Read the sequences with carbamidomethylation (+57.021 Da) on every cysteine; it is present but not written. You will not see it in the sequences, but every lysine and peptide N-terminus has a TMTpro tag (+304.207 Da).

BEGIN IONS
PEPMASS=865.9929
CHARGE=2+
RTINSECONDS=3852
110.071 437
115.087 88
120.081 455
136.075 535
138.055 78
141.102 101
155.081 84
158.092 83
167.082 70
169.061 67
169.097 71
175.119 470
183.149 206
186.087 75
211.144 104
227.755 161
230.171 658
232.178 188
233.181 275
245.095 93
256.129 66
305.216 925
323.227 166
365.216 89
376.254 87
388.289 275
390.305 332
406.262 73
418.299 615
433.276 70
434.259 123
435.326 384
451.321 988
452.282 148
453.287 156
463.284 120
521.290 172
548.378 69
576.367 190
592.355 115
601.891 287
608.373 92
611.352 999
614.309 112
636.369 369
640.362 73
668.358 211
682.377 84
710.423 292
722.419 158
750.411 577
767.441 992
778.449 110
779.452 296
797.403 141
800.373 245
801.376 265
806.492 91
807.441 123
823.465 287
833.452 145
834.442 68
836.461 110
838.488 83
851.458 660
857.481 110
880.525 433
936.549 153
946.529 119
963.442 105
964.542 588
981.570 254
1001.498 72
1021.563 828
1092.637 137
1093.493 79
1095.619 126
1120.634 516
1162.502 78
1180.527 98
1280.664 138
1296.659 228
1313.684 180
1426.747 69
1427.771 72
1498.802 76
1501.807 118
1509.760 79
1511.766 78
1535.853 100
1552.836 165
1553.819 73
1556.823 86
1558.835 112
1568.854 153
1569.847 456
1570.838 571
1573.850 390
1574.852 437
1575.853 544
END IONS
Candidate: LW[Dioxidation]NTLGVCK
Assignment confidence: strong
Chemical formula: C65[13C]14H129N15[15N]4O21S; Monoisotopic mass: 1729.9682 Da; Intensity explained: 47%; Backbone bonds with an ion: 8 of 8; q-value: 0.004; Protein match: Small ribosomal subunit protein RACK1 (RACK1, P63244)
Assigned peaks: cleaved tag (305.216), a1+ (390.305), b1+ (418.299), y1+ (451.321), a2+ (608.373), y2+ (611.352), b2+ (636.369), y3+ (710.423), a3+ (722.419), b3+ (750.411), y4+ (767.441), a4+ (823.465), b4-H2O+ (833.452), b4+ (851.458), prec-NH3++ (857.481), y5+ (880.525), a5+ (936.549), b5-H2O+ (946.529), b5+ (964.542), y6+ (981.570), b6+ (1021.563), a7+ (1092.637), y7+ (1095.619), b7+ (1120.634), b8+ (1280.664), y8-NH3+ (1296.659), y8+ (1313.684)

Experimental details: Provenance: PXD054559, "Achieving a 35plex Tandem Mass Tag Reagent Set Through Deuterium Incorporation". Species of origin: Homo sapiens. Experimental condition: material: cells. Proteins were subjected to digestion with trypsin. The data were collected using HCD fragmentation.